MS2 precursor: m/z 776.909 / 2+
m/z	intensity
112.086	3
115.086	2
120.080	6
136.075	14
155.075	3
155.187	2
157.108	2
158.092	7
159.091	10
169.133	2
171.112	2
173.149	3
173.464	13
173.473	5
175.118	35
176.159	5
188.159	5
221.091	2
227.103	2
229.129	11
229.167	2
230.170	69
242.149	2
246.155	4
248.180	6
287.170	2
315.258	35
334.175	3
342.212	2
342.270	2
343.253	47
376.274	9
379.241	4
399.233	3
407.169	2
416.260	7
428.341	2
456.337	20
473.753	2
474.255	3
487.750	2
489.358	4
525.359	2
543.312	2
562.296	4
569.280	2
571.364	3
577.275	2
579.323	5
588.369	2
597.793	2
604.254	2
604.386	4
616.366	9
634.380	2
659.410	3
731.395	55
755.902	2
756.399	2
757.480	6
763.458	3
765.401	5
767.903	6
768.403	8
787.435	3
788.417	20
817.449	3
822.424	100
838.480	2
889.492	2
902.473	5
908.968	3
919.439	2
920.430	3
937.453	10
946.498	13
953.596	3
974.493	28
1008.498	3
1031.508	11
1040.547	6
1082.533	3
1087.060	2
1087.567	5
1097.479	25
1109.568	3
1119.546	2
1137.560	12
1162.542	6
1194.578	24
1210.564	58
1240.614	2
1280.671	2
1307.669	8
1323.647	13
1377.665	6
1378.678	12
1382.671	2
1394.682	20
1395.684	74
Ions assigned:
y1 +R: 175.118
y2 +A: 246.155
y4 +GL: 416.260
y5 +Y: 579.323
y6 +W: 765.401
y7 +G: 822.424
y8 +D: 937.453
y9 +C(+57.02): 1097.479
y10 +L: 1210.564
b1 +(+229.16)-I: 343.253
b2 +L: 456.337
b3 +C(+57.02): 616.366
b4 +D: 731.395
b5 +G: 788.417
b6 +W: 974.493
b7 +Y: 1137.560
b8 +G: 1194.578
b9 +L: 1307.669
y1-H2O: 157.108
y1-NH3: 158.092
y2-NH3: 229.129
y3-NH3: 342.212
y4-NH3: 399.233
y5-NH3: 562.296
y8-H2O: 919.439
y8-NH3: 920.430
b7-H2O: 1119.546
a1: 315.258
a2: 428.341
a3: 588.369
a6: 946.498
a7: 1109.568
precursor-H2O++: 767.903
precursor-NH3++: 768.403
internal GL: 171.112
internal YG: 221.091
internal GLA: 242.149
internal YGL: 334.175
internal GWY: 407.169
imm(R-NH3): 112.086
imm(Y): 136.075
imm(W): 159.091
tag ion: 230.170
Hits:
1) (+229.16)-ILC(+57.02)DGWYGLAR [very high, 99%]
Mods: a TMT 6/10/11-plex tag on the N-terminus and carbamidomethylation on C3
Molecular formula: C68[13C]4H110N17[15N]O18S
Calculated mass: 1551.8071 Da
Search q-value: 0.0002
Protein: Delta(24(24(1)))-sterol reductase (CTHT_0066940, G0SGN2)
Protein positions: 484-494
Neutral mass: 1551.803 Da
Likely also present: (+229.16)-DIITDDEM(+15.99)ISDSFDLK(+229.16), 3+, precursor 777.72. Ions: y1 376.274, y2 489.358, b3 571.364, y3 604.386, b5 787.435, y5 838.480, b7 1031.508, y7 1040.547

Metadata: Sample: Thermochaetoides thermophila. The sample: strain: CGMCC 3.17990; material: mycelium; medium: CCM medium; time: 3 days growth; temperature: 30, 50 and 55 °C mixed in one TMT set; fraction: 3. Peptides were produced with trypsin as the protease. The mass spectrometer used was Q Exactive Plus, with HCD as the fragmentation method.